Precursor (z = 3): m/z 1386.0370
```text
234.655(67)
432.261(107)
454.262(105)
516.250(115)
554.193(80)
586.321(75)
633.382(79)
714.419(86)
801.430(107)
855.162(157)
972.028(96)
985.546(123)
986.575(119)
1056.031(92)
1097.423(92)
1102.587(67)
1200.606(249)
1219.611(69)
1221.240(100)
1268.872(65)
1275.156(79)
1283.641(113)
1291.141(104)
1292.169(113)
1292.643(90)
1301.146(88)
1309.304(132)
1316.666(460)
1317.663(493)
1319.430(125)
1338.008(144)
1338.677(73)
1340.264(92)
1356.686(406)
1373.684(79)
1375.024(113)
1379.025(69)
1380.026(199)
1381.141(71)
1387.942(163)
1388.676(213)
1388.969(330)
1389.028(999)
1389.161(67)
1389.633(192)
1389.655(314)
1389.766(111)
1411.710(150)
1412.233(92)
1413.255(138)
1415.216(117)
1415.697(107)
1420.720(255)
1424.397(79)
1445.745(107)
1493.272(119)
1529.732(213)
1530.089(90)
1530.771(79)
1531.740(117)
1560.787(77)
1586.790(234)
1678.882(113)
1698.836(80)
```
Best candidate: ETLKELSLAGNGLGDEGAQLLC[Carbamidomethyl]ESLLQPGC[Carbamidomethyl]QLESLWVK
Conf.: 0.60
Also possible: n/a
Observed mass: 4155.089 Da
Matched peaks: 432.26 (y3), 454.26 (b4-H2O), 516.25 (int. LLC[Carbamidomethyl]E), 801.43 (b7), 985.55 (b9), 1219.61 (y10), 1291.14 (b25-H2O^2+), 1316.67 (y11), 1317.66 (y11 13C), 1356.69 (b26^2+), 1380.03 (precursor-H2O^3+), 1411.71 (b27-H2O^2+), 1415.70 (y25^2+), 1420.72 (b27^2+)

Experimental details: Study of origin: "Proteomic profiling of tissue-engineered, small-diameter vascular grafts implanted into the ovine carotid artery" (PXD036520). The specimen is from Ovis aries. Proteomic profiling of biodegradable small-diameter tissue-engineered vascular grafts explanted from the sheep carotid artery after long-term implantation, to find molecular signatures of graft remodelling or failure. Grafts are compared with intact contralateral carotid arteries from the same animals. Proteins were subjected to digestion with trypsin. Instrument of acquisition: timsTOF Pro.